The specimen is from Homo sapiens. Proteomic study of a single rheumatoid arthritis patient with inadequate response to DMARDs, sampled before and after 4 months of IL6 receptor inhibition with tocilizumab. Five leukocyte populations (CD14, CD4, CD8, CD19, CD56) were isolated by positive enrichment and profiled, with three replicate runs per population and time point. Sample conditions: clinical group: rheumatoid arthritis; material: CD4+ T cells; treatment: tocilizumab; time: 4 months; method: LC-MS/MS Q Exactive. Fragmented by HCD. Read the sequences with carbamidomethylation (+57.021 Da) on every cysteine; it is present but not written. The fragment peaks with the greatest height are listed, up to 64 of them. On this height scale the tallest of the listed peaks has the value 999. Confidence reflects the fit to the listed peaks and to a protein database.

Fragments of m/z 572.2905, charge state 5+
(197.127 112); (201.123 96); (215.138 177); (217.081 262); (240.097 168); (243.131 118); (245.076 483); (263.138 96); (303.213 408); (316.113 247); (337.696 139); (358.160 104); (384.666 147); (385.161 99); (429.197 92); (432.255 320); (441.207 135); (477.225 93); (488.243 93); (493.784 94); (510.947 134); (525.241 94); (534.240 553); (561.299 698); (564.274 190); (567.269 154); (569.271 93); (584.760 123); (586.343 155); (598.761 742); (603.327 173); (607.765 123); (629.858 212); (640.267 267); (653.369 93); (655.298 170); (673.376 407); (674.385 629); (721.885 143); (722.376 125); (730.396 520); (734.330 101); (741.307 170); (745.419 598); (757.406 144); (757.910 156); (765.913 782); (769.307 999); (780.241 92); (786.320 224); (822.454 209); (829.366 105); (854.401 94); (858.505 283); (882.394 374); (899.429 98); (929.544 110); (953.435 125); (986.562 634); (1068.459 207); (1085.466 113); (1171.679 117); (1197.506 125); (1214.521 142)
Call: QQERDELADEIANSSGKGALALEEKR
Reliability: very strong, 99%
Modifications: none
Precursor error: -1.8 ppm
Matched intensity: 83%
Backbone bonds with an ion: 15 of 25
Protein's organism: Homo sapiens
Measured neutral mass: 2856.416 Da
Residues the ladder does not order: Q1-L7, A8-E10, G16-K17, K25-R26
Assignments: 217.081 -> DE-CO internal; 240.097 -> b2-NH3; 245.076 -> DE internal; 303.213 -> y2; 316.113 -> ADE internal; 337.696 -> y5^2; 358.160 -> DEL internal; 384.666 -> b6-H2O^2; 385.161 -> b6-NH3^2; 429.197 -> DELA internal; 432.255 -> y3; 441.207 -> b7-H2O^2; 477.225 -> b8-NH3^2; 493.784 -> y9^2; 510.947 -> y15^3; 525.241 -> b4-NH3; 534.240 -> b9-H2O^2; 561.299 -> y4; 586.343 -> y11^2; 598.761 -> b10-H2O^2; 607.765 -> b10^2; 629.858 -> y12^2; 640.267 -> b5-NH3; 655.298 -> b11-H2O^2; 673.376 -> y13^2; 674.385 -> y5; 721.885 -> y14-NH3^2; 730.396 -> y14^2; 745.419 -> y6; 757.406 -> y15-NH3^2; 757.910 -> y15-NH3^2 M+1; 765.913 -> y15^2; 769.307 -> b6-NH3; 822.454 -> y16^2; 858.505 -> y7; 882.394 -> b7-NH3; 899.429 -> b7; 929.544 -> y8; 953.435 -> b8-NH3; 986.562 -> y9; 1068.459 -> b9-NH3; 1171.679 -> y11; 1197.506 -> b10-NH3; 1214.521 -> b10